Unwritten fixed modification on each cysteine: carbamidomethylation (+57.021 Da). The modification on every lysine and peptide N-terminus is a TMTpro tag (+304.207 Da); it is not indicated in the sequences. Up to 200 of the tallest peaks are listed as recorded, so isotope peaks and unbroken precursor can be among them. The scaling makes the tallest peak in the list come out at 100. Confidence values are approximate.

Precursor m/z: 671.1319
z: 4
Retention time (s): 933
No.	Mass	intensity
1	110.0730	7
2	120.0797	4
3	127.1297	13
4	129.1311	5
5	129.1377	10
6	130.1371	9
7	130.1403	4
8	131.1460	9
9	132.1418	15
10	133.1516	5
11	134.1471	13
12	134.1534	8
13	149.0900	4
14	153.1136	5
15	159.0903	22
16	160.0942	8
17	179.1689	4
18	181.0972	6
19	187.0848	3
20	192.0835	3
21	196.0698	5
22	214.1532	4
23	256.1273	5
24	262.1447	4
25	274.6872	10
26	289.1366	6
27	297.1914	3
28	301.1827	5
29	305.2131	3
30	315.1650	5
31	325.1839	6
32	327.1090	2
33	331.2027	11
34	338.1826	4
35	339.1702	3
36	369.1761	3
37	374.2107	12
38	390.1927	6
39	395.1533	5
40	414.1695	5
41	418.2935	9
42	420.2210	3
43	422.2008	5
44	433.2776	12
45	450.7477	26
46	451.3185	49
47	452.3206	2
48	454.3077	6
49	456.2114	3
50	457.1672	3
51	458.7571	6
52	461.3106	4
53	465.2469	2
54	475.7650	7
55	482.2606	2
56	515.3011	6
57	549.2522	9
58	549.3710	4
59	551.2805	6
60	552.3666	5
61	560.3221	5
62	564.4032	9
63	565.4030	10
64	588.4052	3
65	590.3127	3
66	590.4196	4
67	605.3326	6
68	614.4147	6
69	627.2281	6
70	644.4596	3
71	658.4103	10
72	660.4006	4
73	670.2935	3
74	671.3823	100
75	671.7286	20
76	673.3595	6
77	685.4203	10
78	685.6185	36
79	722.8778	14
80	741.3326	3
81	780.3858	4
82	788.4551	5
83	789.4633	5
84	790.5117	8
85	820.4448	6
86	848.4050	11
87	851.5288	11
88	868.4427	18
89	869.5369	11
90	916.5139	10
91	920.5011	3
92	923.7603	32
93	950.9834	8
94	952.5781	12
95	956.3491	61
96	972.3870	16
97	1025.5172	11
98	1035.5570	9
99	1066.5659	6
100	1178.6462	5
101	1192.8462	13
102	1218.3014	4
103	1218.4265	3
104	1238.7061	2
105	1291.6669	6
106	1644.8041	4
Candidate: QNLQQLNSDISAITTWLK, 0.90
Modifications: only the fixed ones
Formula: C107[13C]14H199N27[15N]4O36
Monoisotopic mass: 2680.5045 Da
Bond coverage: 7 of 17
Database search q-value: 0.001
Species: Homo sapiens
Order not fixed by the main ion series: Q1-L3, L6-I13, T15-W16
Assigned peaks: 127.1297 is reporter ion | 129.1311 is reporter ion | 129.1377 is reporter ion | 130.1371 is reporter ion | 130.1403 is reporter ion | 131.1460 is reporter ion | 132.1418 is reporter ion | 133.1516 is reporter ion | 134.1471 is reporter ion | 134.1534 is reporter ion | 159.0903 is imm. W | 305.2131 is tag ion | 451.3185 is y1 | 452.3206 is y1 iso1 | 564.4032 is y2 | 660.4006 is b3 | 788.4551 is b4 | 789.4633 is b4 iso1 | 851.5288 is y4 | 916.5139 is b5 | 952.5781 is y5

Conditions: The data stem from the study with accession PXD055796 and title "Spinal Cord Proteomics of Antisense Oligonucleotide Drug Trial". Derived from Homo sapiens. Recorded for this sample: run type: fraction series; material: spinal cord tissue; extract: high-pH reversed-phase peptide fraction; fraction: 23. Digestion of the proteins employed trypsin. Acquisition: HCD on Orbitrap Astral.